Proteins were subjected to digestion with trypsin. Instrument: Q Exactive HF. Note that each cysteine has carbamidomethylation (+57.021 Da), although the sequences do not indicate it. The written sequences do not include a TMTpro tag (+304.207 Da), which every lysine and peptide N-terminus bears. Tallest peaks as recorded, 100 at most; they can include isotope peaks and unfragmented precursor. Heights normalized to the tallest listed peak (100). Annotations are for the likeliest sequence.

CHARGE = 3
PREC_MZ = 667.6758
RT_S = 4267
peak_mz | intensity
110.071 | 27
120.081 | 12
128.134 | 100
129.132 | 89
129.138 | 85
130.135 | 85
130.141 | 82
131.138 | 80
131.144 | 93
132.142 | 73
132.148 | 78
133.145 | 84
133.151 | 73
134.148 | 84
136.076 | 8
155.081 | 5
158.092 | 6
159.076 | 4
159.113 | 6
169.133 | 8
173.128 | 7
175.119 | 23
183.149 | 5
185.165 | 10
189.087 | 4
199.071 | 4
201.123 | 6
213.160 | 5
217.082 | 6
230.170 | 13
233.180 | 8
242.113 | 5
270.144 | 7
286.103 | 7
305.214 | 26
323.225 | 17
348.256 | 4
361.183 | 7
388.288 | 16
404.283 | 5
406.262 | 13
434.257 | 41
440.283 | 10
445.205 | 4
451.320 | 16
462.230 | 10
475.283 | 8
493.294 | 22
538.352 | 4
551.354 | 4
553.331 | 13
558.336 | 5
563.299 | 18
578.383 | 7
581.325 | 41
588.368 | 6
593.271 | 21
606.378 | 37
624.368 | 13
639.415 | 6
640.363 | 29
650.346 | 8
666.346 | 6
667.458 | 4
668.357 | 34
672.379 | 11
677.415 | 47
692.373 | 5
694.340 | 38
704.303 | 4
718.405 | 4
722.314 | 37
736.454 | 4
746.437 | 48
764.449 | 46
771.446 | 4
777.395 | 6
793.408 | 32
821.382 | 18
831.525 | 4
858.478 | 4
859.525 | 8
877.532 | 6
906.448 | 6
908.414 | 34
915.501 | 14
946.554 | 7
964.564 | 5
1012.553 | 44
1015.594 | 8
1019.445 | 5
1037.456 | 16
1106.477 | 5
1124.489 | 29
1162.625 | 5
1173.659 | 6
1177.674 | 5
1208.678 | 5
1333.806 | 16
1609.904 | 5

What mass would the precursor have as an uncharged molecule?
It is 2000.006 Da, since (m/z − 1.00728) × 3 gives that value.

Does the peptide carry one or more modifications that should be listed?
No, nothing to report.

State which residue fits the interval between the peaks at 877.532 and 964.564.
The gap amounts to 87.032; the matching residue is serine (S) at residue mass 87.032.

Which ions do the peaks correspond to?
y(1) = 175.12; y(3) = 361.18; y(4) = 462.23; y(5) = 593.27; y(6) = 722.31; y(7) = 821.38; y(8) = 908.41; y(9) = 1037.46; y(10) = 1124.49; b(1) = 406.26; b(2) = 493.29; b(3) = 606.38; b(4) = 677.42; b(5) = 764.45; b(6) = 877.53; b(7) = 964.56; y(1)-17 = 158.09; y(4)-17 = 445.21; y(6)-18 = 704.30; y(9)-18 = 1019.45; y(10)-18 = 1106.48; b(2)-18 = 475.28; b(3)-18 = 588.37; b(5)-18 = 746.44; b(6)-18 = 859.53; b(7)-18 = 946.55; b(9)-18 = 1162.63; a(3) = 578.38; a(5) = 736.45; int. AS = 159.08; int. SL-28 = 173.13; int. SE-28 = 189.09; int. SE-18 = 199.07; int. SL = 201.12; int. SE = 217.08; cleaved tag = 305.21; tag reporter = 128.13; tag reporter = 129.13; tag reporter = 129.14; tag reporter = 130.14; tag reporter = 130.14; tag reporter = 131.14; tag reporter = 131.14; tag reporter = 132.14; tag reporter = 132.15; tag reporter = 133.15; tag reporter = 133.15; tag reporter = 134.15

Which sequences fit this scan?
{"TSLASLSESVEMTGER": "firm"}

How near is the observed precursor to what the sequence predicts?
The m/z calculates to 667.6758, so the error is -0.1 ppm.